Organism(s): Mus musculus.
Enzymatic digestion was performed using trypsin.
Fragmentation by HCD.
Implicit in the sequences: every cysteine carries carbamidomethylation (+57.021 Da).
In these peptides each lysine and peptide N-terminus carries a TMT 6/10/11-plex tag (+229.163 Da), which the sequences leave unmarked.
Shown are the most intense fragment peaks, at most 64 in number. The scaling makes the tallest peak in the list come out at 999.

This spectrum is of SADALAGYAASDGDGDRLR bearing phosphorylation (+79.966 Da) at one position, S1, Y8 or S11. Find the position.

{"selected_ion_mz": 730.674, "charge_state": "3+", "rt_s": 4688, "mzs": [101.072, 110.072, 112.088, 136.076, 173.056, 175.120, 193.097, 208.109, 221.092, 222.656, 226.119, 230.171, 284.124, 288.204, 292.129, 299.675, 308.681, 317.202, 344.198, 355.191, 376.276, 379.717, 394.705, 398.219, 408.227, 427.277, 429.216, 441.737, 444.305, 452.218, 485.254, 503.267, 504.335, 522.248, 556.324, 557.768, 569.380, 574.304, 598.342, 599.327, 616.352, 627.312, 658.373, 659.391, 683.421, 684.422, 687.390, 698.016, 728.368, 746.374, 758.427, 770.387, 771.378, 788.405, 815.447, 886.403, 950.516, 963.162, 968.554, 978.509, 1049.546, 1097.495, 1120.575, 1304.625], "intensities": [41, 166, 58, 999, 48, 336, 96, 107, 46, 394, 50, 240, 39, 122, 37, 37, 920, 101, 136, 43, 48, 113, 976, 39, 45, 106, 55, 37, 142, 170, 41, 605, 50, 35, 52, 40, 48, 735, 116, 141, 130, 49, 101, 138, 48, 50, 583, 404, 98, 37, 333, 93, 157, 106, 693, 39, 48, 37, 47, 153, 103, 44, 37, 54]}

ion(s): b8 at 978.509 and b9 at 1049.546 | fits: S11 | does not fit: Y8. The fragment evidence, b3 at 503.267, b4 at 574.304 and b7 at 815.447, agrees with S11 but not with S1. S11 is the site: SADALAGYAAS[+79.9663]DGDGDRLR.

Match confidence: 99%
Labelled peaks:
175.120	y1
288.204	y2
444.305	y3
222.656	y3^2
616.352	y5
308.681	y5^2
788.405	y7
394.705	y7^2
452.218	y8^2
317.202	b1
503.267	b3
574.304	b4
687.390	b5
758.427	b6
815.447	b7
978.509	b8
1049.546	b9
427.277	y3-NH3
598.342	y5-H2O
599.327	y5-NH3
299.675	y5-H2O^2
770.387	y7-H2O
771.378	y7-NH3
886.403	y8-NH3
522.248	y10-H3PO4^2
557.768	y11-H3PO4^2
485.254	b3-H2O
1304.625	b12-H3PO4
659.391	a5
950.516	a8
698.016	parent-H3PO4^3
173.056	internal DG
193.097	internal GY-CO
221.092	internal GY
292.129	internal AGY
112.088	imm. R-NH3
136.076	imm. Y
230.171	cleaved tag